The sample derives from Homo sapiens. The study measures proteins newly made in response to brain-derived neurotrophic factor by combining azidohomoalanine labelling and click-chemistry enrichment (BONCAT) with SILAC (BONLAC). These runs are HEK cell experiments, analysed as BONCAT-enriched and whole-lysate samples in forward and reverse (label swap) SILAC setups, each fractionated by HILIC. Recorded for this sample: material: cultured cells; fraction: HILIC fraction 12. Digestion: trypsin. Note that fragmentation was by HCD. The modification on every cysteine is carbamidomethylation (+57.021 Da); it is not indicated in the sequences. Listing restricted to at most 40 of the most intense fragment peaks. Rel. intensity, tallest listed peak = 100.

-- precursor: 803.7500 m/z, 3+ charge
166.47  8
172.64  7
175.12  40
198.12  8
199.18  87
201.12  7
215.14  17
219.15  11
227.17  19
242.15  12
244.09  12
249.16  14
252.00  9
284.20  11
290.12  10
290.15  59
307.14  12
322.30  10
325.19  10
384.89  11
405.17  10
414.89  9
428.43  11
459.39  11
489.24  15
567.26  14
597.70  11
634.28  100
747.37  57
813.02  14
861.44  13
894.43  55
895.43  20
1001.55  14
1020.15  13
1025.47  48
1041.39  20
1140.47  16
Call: LLGYNEKPINLQMFIGTADDR picked at isotope +1
Est. probability: 0.90
Modified residues: none
Molecular formula: C107H170N28O33S
Theoretical neutral mass: 2407.2206 Da
Explained intensity: 63%
Observed mass: 2408.228 Da (M+1 peak)
Order not fixed by the main ion series: Y4-Q12, G16-A18
What each peak is: 175.12 is y1; 199.18 is a2; 227.17 is b2; 242.15 is int(LQ); 244.09 is int(NE); 284.20 is b3; 290.15 is y2; 325.19 is int(PIN); 405.17 is y3; 634.28 is y6; 747.37 is y7; 894.43 is y8; 1025.47 is y9